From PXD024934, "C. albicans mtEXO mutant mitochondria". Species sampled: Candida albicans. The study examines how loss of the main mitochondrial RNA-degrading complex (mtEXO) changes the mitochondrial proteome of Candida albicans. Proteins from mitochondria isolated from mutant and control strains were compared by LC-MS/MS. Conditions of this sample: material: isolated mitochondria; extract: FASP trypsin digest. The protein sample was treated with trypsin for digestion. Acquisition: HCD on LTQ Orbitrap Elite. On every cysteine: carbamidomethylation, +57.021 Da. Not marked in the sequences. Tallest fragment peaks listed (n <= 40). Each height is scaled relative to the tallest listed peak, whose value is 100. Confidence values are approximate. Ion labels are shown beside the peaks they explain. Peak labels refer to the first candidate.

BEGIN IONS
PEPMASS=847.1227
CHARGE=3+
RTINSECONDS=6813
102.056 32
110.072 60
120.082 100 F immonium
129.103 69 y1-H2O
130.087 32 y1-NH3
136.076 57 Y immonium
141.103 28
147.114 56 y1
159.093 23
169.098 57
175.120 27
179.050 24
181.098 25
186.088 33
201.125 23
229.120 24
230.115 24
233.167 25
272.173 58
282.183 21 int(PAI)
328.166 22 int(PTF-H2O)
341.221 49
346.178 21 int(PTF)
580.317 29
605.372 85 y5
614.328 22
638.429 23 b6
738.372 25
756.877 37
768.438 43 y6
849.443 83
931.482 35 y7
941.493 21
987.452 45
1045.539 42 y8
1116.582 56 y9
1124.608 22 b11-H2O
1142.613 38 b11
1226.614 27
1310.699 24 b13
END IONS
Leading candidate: KPTVLVDNTSSPAIANYYPTFIK
Chance of being right: 90%
Modifications: none
Elemental formula: C118H183N27O35
Precursor error: +3.7 ppm
Protein: Homoserine dehydrogenase (HOM6, Q5AIA2)
Organism: Candida albicans
Precursor neutral mass: 2538.346 Da
Order not fixed by the main ion series: K1-V6, D7-S11, P12-A13, P19-I22